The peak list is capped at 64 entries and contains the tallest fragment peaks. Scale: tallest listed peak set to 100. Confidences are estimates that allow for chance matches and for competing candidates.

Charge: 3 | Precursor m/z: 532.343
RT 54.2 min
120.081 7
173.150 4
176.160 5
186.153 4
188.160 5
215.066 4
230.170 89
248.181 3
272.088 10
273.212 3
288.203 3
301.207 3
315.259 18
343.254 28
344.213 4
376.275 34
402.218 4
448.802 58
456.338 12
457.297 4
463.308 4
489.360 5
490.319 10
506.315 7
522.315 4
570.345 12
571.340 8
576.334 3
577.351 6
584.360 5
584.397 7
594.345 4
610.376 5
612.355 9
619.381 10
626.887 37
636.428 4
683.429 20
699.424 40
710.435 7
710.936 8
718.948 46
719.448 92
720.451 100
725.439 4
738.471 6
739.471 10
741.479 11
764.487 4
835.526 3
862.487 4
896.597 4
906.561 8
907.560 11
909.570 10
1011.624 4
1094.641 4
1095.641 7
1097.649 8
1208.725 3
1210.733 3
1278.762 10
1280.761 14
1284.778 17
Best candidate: (tmt)-IGIADYK(tmt)K(tmt)
Confidence: possible
Not ruled out: (tmt)-IIGADYK(tmt)K(tmt), possible
Measured neutral mass: 1594.007 Da
Peak labels, taking the likeliest candidate: intact tag (230.170); a1 (315.259); b1 (343.254); y1 (376.275); y3++ (448.802); y4++ (506.315); b4 (584.397); b7++ (610.376); y7++ (626.887); b5 (699.424); b6 (862.487); y3 (896.597); y4 (1011.624)

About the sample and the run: Sample: Drosophila melanogaster. The study asks how the skeletal muscle proteome of Drosophila changes with age, as part of work on the ubiquitin-conjugating enzyme UBE2D/eff in proteostasis. Thoraces from young (1-week) and old (8-week) male w1118 flies (5 biological replicates each) were TMT-labelled, pooled and fractionated, so every run holds all samples. Conditions of this sample: run type: fraction series; strain: w1118; material: thorax (skeletal muscle), male; mixed conditions: age 1 week and 8 weeks; fraction: 9. Cleaved with trypsin. The fragmentation method was HCD, and the measurements were made on Orbitrap Fusion.